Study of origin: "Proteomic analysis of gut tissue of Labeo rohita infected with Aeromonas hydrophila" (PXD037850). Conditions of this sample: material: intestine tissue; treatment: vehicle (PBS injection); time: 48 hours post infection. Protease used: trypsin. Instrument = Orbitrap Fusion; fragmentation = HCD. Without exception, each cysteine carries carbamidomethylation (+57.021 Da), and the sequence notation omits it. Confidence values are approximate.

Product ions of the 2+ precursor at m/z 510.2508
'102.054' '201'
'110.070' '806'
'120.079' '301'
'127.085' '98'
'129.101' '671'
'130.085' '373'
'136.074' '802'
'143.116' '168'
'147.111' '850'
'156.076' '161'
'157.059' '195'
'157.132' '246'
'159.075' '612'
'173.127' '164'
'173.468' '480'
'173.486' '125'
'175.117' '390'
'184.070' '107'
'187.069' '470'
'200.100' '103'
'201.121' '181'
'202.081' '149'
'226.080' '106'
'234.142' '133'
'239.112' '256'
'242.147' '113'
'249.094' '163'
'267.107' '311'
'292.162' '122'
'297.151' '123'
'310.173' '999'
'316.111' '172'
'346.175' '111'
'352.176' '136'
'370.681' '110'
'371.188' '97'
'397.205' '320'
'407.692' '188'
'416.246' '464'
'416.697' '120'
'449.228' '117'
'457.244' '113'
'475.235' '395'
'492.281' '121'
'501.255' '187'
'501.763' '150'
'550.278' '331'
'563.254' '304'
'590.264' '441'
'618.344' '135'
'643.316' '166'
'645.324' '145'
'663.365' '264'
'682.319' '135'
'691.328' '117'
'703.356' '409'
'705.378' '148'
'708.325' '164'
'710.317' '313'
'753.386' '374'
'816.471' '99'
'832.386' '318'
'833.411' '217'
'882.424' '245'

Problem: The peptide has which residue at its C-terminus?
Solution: It is lysine (K).

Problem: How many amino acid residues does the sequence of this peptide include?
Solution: Length: 9 residues.

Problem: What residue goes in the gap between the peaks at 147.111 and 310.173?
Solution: The peaks are 163.062 apart, matching tyrosine (Y) with residue mass 163.063.

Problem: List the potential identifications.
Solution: HEGPAAFYK - 99%

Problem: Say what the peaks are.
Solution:
| m/z | ion |
|---|---|
| 102.054 | imm(E) |
| 110.070 | imm(H) |
| 120.079 | imm(F) |
| 129.101 | y_1-H2O |
| 130.085 | y_1-NH3 |
| 136.074 | imm(Y) |
| 147.111 | y_1 |
| 239.112 | a_2 |
| 249.094 | b_2-H2O |
| 267.107 | b_2 |
| 292.162 | y_2-H2O |
| 297.151 | internal-GPAA |
| 310.173 | y_2 |
| 457.244 | y_3 |
| 563.254 | b_6 |
| 710.317 | b_7 |
| 753.386 | y_7 |
| 882.424 | y_8 |
Looks chimeric with: DAELDHYR (2+), giving y_1 175.117, b_2 187.069, b_3 316.111, y_3 475.235, y_4 590.264, y_6 832.386